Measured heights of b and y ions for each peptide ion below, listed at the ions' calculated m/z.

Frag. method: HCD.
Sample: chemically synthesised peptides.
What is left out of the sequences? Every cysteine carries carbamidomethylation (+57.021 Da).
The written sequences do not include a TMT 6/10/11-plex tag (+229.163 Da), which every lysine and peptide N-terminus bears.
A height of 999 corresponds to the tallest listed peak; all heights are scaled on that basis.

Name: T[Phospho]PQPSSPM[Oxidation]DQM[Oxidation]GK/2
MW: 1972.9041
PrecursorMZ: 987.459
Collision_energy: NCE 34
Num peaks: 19
376.276 40 y1+
411.184 999 b1+
433.297 100 y2+
534.257 20 y7++
580.333 20 y3+
636.296 220 b3+
669.815 60 y10++
708.391 150 y4+
733.348 20 b4+
782.371 30 y12++
820.380 50 b5+
823.418 30 y5+
907.412 20 b6+
970.453 20 y6+
1067.506 60 y7+
1154.538 30 y8+
1266.527 30 b9+
1338.623 110 y10+
1563.734 110 y12+

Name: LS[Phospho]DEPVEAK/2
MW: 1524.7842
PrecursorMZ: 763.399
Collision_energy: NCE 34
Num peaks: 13
343.254 529 b1+
376.276 649 y1+
447.313 689 y2+
510.253 50 b2+
576.355 380 y3+
625.280 330 b3+
675.424 100 y4+
754.322 140 b4+
772.477 999 y5+
901.519 470 y6+
950.443 40 b6+
1016.546 180 y7+
1183.545 40 y8+

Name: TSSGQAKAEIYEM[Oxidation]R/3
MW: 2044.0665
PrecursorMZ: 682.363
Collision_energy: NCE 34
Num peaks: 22
175.119 487 y1+
322.154 461 y2+
331.218 243 b1+
418.250 102 b2+
505.282 51 b3+
559.832 448 b7++
562.303 64 b4+
595.351 243 b8++
614.260 26 y4+
642.845 26 y8++
659.872 999 b9++
678.363 26 y9++
690.362 90 b5+
716.414 500 b10++
727.344 38 y5+
761.399 51 b6+
770.903 13 y11++
797.946 256 b11++
814.419 13 y12++
857.935 38 y13++
862.467 692 b12++
935.985 51 b13++

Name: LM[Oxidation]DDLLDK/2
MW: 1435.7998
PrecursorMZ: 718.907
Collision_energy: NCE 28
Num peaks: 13
343.254 220 b1+
376.276 999 y1+
490.290 40 b2+
491.303 110 y2+
604.387 70 y3+
605.317 290 b3+
717.471 360 y4+
720.344 230 b4+
832.498 280 y5+
946.512 40 b6+
947.525 60 y6+
1061.539 300 b7+
1094.560 40 y7+

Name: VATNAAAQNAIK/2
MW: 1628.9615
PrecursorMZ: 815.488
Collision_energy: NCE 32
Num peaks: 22
329.239 709 b1+
376.276 999 y1+
400.276 450 b2+
489.360 330 y2+
501.323 270 b3+
560.397 240 y3+
615.366 310 b4+
674.440 310 y4+
686.403 390 b5+
757.441 450 b6+
802.498 230 y5+
828.478 310 b7+
873.536 350 y6+
944.573 300 y7+
956.536 190 b8+
1015.610 170 y8+
1070.579 160 b9+
1129.653 170 y9+
1141.616 250 b10+
1230.700 210 y10+
1254.700 230 b11+
1301.737 360 y11+

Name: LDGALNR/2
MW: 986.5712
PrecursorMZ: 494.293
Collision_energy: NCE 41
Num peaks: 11
175.119 689 y1+
289.162 60 y2+
343.254 140 b1+
402.246 20 y3+
458.281 350 b2+
515.303 400 b3+
530.305 999 y5+
586.340 939 b4+
645.331 160 y6+
699.424 180 b5+
813.467 120 b6+

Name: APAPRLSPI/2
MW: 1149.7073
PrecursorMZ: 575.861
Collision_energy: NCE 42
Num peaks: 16
229.155 979 y2+
301.207 999 b1+
316.187 120 y3+
361.729 410 b5++
377.235 20 y7++
398.260 90 b2+
418.271 40 b6++
461.787 100 b7++
469.297 879 b3+
510.314 50 b8++
585.372 20 y5+
682.425 200 y6+
722.451 20 b5+
753.462 60 y7+
850.515 989 y8+
922.567 90 b7+